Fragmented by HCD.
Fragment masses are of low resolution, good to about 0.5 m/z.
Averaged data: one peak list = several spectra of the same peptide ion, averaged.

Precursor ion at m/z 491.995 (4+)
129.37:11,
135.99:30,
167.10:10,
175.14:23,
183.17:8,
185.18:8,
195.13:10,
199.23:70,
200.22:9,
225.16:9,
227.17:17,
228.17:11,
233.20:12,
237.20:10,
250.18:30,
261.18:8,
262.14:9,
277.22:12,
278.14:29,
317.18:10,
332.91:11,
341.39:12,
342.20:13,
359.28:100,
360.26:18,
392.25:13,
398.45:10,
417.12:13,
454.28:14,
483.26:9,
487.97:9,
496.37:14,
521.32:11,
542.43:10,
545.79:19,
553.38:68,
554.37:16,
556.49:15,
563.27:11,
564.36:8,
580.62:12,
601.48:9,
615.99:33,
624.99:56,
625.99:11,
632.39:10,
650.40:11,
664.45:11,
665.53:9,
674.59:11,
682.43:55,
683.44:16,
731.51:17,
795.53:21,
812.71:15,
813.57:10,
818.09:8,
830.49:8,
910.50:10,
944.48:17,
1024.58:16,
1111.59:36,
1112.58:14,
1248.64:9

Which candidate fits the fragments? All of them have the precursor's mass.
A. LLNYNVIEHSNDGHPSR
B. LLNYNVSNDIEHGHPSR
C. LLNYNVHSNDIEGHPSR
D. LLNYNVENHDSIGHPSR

Option C, LLNYNVHSNDIEGHPSR.

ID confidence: secure
Explained peaks:
135.99	imm. Y
175.14	y(1)
199.23	a(2)
227.17	b(2)
262.14	y(2)
277.22	y(5)^2+
341.39	b(3)
359.28	y(3)
360.26	y(3) isotope
398.45	y(7)^2+
496.37	y(4)
553.38	y(5)
554.37	y(5) isotope
556.49	y(10)^2+
580.62	y(15)^3+
615.99	y(11)-H2O^2+
624.99	y(11)^2+
664.45	y(6)-H2O
674.59	y(12)^2+
682.43	y(6)
683.44	y(6) isotope
731.51	y(13)^2+
795.53	y(7)
910.50	y(8)
1024.58	y(9)
1111.59	y(10)
1112.58	y(10) isotope
1248.64	y(11)